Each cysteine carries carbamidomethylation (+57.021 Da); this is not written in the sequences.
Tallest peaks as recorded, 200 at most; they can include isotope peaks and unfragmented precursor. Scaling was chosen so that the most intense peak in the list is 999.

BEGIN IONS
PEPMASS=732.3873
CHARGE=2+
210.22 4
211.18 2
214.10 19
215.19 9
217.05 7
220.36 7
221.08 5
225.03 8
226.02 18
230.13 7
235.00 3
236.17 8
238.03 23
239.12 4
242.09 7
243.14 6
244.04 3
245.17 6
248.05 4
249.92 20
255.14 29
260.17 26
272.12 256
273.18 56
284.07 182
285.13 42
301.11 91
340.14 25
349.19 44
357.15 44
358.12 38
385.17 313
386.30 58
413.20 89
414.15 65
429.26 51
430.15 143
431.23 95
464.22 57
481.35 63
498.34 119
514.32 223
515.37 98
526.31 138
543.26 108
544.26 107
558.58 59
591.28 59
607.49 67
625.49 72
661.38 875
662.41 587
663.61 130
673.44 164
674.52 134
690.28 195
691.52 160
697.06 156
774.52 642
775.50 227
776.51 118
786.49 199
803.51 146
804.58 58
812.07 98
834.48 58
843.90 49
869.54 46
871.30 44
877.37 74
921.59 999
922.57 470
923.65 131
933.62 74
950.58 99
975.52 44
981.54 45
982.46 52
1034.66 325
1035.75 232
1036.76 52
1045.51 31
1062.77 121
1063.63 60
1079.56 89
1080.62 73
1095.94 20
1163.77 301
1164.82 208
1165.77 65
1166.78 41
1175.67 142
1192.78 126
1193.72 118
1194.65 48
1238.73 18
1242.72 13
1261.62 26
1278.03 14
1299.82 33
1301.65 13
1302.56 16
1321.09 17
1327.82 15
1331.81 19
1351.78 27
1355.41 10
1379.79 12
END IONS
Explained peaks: y2 +PR at 272.12, y3 +I at 385.17, y4 +E at 514.32, y5 +F at 661.38, y6 +I at 774.52, y7 +F at 921.59, y8 +L at 1034.66, y9 +E at 1163.77, b2 +WN at 301.11, b3 +E at 430.15, b4 +L at 543.26, b5 +F at 690.28, b6 +I at 803.51, b7 +F at 950.58, b8 +E at 1079.56, b9 +I at 1192.78, y2-NH3 at 255.14, b2-NH3 at 284.07, b3-NH3 at 413.20, b4-NH3 at 526.31, b5-NH3 at 673.44, b6-NH3 at 786.49, b9-NH3 at 1175.67, a10 at 1261.62, y3 M+1 at 386.30, y6 M+1 at 775.50, b6 M+1 at 804.58, y7 M+1 at 922.57, y8 M+1 at 1035.75, b8 M+1 at 1080.62, y9 M+1 at 1164.82, b9 M+1 at 1193.72
Putative peptide: WNELFIFEIPR, secure, 99%
Molecular formula: C72H102N16O17 | Monoisotopic mass: 1462.7609 Da | Intensity explained: 65% | Backbone bonds with an ion: 8 of 10 | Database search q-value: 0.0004 | Precursor neutral mass: 1462.760 Da

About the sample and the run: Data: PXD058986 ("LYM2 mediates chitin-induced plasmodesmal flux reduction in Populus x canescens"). The material is from Populus tremula x Populus alba. The sample: strain: INRA 717-1B4; material: leaf; extract: chitin bead affinity pull-down, SDS-PAGE gel slice in-gel tryptic digest. Enzymatic digestion was performed using trypsin. Mass spectrometer: LTQ Orbitrap Velos. Fragment tolerance: 0.5 m/z.